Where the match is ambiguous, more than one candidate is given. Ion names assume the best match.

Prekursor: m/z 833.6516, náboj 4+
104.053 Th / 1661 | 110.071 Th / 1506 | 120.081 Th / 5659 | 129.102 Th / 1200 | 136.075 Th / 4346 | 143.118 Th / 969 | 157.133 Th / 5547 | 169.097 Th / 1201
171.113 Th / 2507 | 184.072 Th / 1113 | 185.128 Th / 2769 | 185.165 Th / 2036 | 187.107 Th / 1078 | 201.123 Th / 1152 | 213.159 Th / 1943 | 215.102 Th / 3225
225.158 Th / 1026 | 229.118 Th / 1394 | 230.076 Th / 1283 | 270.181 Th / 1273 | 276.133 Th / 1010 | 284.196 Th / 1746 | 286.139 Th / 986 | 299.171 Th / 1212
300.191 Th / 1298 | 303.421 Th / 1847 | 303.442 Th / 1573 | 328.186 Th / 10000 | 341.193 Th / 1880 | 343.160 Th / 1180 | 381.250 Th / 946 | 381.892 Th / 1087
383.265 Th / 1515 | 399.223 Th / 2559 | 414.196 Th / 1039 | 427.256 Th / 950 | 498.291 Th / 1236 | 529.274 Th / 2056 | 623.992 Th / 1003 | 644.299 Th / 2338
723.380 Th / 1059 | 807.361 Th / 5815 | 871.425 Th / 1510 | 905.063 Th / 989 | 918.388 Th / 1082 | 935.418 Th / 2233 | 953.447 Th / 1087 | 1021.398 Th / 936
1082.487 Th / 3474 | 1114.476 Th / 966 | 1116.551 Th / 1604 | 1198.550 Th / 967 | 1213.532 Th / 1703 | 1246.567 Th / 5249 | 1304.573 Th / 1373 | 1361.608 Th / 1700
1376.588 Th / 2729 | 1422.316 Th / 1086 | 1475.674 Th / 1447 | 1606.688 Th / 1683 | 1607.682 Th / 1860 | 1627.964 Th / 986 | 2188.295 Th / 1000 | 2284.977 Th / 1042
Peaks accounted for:
341.193,y(3)+ +HGK
529.274,y(5)+ +ST
644.299,y(6)+ +D
807.361,y(7)+ +Y
935.418,y(8)+ +Q
1082.487,y(9)+ +F
1213.532,y(10)+ +M
1376.588,y(11)+ +Y
1475.674,y(12)+ +V
1606.688,y(13)+ +M
1246.567,y(20)++
215.102,b(2)+ +VD
328.186,b(3)+ +I
427.256,b(4)+ +V
498.291,b(5)+ +A
129.102,y(1)-H2O+
918.388,y(8)-NH3+
1116.551,b(19)-H2O++
187.107,a(2)+
300.191,a(3)+
143.118,int(VA-CO)
157.133,int(AI-CO)
171.113,int(VA)
185.128,int(AI)
185.165,int(IV-CO)
201.123,int(DI-CO)
213.159,int(IV)
229.118,int(DI)
230.076,int(ND)
276.133,int(FQ)
284.196,int(IVA)
299.171,int(AIN)
343.160,int(IND)
399.223,int(DIVA)
414.196,int(AIND)
723.380,int(PFIDLH)
104.053,imm M
110.071,imm H
120.081,imm F
136.075,imm Y
1607.682,y(13)+ M+1
ID: VDIVAINDPFIDLHYMVYMFQYDSTHGK
ID confidence: almost certain
Elemental formula: C154H223N35O44S2 | Precursor error: +1.3 ppm | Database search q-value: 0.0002 | Order not shown by the fragments: V1-D2, I6-D8, P9-Y15, S24-T25, H26-K28

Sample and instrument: Proteolysis was carried out with trypsin. Tandem mass spectra were obtained on Q Exactive HF-X.